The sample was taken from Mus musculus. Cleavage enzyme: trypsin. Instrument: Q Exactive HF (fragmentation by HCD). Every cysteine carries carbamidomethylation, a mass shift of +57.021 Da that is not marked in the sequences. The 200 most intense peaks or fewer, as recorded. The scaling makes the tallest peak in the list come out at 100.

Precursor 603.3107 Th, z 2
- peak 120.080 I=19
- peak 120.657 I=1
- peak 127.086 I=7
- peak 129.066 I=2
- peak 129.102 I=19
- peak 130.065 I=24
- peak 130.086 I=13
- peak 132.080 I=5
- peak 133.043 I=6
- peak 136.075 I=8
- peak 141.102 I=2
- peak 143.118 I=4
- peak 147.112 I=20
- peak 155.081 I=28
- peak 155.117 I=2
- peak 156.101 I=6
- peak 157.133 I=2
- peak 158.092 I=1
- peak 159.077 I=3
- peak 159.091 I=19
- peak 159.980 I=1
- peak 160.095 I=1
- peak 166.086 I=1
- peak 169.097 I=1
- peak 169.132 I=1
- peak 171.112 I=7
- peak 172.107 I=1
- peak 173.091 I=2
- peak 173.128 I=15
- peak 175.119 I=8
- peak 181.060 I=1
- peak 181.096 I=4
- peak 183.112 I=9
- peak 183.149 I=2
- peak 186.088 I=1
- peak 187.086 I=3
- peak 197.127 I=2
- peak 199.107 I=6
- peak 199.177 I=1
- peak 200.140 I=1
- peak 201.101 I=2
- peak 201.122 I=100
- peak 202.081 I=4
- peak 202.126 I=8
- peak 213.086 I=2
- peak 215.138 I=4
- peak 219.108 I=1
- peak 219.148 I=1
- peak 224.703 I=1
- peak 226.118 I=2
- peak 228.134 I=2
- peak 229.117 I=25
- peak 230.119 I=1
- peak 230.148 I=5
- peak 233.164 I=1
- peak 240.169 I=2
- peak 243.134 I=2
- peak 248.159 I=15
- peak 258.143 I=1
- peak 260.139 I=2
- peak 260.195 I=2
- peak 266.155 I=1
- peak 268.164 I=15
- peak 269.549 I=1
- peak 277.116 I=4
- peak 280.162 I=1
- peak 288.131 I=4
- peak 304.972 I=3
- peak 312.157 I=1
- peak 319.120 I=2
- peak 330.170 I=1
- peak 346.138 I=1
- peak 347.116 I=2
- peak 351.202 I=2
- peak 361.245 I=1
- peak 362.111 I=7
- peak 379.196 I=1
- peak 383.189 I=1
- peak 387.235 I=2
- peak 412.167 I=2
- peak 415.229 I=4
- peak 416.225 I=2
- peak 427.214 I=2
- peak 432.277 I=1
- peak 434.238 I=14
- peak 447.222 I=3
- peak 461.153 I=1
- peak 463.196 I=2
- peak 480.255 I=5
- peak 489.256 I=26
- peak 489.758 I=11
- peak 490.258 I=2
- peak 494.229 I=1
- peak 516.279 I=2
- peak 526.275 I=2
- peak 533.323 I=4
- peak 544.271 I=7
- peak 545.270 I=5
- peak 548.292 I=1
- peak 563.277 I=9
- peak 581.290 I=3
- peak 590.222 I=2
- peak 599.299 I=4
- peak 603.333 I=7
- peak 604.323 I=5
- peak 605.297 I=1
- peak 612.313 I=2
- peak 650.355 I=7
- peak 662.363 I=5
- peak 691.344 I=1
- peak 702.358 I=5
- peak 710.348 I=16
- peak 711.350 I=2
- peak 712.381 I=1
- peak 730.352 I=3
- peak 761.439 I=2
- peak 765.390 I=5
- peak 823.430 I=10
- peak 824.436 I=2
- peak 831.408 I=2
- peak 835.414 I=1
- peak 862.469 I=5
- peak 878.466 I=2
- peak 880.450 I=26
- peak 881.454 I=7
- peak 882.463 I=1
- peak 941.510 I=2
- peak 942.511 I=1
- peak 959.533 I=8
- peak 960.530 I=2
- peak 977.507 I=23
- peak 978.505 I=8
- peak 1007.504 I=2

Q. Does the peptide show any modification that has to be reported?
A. No, there is none to report.

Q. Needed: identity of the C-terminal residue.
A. K (lysine).

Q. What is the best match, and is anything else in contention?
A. VEPGLFEWTK (very strong, 99%)

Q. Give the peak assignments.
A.
120.080  imm. F
127.086  int PG-28
129.102  y1-18
130.086  y1-17
143.118  int GL-28
147.112  y1
155.081  int PG
159.091  imm. W
160.095  imm. W iso1
171.112  int GL
201.122  a2
202.126  a2 iso1
229.117  b2
230.119  b2 iso1
230.148  y2-18
248.159  y2
260.139  int WT-28
268.164  int PGL
277.116  int FE
288.131  int WT
383.189  b4
415.229  int PGLF
416.225  y3-18
434.238  y3
447.222  int GLFE
463.196  int FEW
480.255  y8-18^2
489.256  y8^2
489.758  y8^2 iso1
490.258  y8^2 iso2
544.271  int PGLFE
545.270  y4-18
563.277  y4
710.348  y5
711.350  y5 iso1
730.352  int PGLFEW
823.430  y6
824.436  y6 iso1
880.450  y7
881.454  y7 iso1
882.463  y7 iso2
977.507  y8
978.505  y8 iso1

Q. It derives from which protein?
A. Ubiquitin-associated and SH3 domain-containing protein B (Ubash3b, Q8BGG7), residues 484 to 493.

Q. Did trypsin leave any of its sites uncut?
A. Zero missed sites.

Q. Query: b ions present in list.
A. b2 and b4.

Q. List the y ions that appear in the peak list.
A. y1, y2, y3, y4, y5, y6, y7 and y8.